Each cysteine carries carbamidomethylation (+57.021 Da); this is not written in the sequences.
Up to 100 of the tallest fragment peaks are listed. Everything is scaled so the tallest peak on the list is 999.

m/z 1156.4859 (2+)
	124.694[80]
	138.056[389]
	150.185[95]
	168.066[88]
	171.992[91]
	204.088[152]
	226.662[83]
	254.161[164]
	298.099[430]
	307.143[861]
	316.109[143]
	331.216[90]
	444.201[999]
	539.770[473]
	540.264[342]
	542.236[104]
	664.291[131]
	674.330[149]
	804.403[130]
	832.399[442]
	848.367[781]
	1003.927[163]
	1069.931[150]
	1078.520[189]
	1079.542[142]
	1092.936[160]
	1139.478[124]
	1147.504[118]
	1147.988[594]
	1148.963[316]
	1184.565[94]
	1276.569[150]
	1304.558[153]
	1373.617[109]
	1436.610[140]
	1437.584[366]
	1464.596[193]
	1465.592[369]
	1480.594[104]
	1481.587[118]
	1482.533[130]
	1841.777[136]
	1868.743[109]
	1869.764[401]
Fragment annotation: y2 (307.14), y3 (444.20), y5 (664.29), y7 (848.37), y12 (1480.59), b2 (254.16), b5 (674.33), b7 (832.40), b11 (1304.56), b12 (1464.60), b16 (1868.74), y18-NH3++ (1069.93), a7 (804.40), a11 (1276.57), a12 (1436.61), precursor-NH3++ (1147.99), internal HC (298.10), internal PSGYH (542.24), y12 isotope (1481.59)
Putative peptide: RPYQEGTPCSQCPSGYHCK [90%]
Modified residues: only the fixed ones
Theoretical neutral mass: 2310.9569 Da
Precursor error: +0.2 ppm
Share of listed intensity explained: 55%
Bonds covered: 8 of 18
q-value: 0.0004
Protein: Peptidase inhibitor 16 (PI16, Q6UXB8)
Stretches of unproven order: R1-P2, Y3-E5, G6-T7, P8-Q11, P13-S14, G15-Y16, C18-K19

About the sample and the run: Organism of origin: Homo sapiens. Sample details: material: serum; clinical group: HLA-conferred type 1 diabetes risk. Protease for the digest: trypsin. The mass spectrometer used was Q Exactive HF, with HCD as the fragmentation method.